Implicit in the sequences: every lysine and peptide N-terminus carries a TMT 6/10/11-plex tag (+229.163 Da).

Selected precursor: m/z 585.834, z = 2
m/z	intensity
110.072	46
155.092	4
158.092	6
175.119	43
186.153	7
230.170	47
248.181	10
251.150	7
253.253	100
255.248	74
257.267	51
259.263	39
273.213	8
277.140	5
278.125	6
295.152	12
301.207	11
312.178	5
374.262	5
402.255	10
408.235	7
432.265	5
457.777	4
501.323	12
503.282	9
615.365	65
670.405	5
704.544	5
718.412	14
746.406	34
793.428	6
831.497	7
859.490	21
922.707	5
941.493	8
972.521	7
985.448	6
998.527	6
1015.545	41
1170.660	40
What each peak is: y(1) +R 175.119, y(2) +H 312.178, b(1) +A 301.207, b(2) +T 402.255, b(3) +V 501.323, b(4) +N 615.365, b(5) +M 746.406, b(6) +L 859.490, y(1)-NH3 158.092, y(2)-NH3 295.152, y(3)-NH3 408.235, a(1) 273.213, a(2) 374.262, a(5) 718.412, a(6) 831.497, parent 1170.660, H immonium 110.072, intact tag 230.170
Peptide matches:
1. ATVNMLHR - very high
Modified residues: only the fixed ones; Molecular formula: C47[13C]4H88N15[15N]O13S; Calculated mass: 1169.6542 Da; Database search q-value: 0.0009; Source protein: 60S ribosomal protein L7-4 (KIW84_013959, A0A9D5GYW1); Protein positions: 124-131; Neutral mass: 1169.653 Da; Order not shown by the fragments: none

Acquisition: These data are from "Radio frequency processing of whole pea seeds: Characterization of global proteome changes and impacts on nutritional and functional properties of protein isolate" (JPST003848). Material from Lathyrus oleraceus subsp. oleraceus was analysed. Sample conditions: material: seed protein isolate. The peptides come from proteins digested with trypsin. The mass spectrometer used for acquisition was Q Exactive.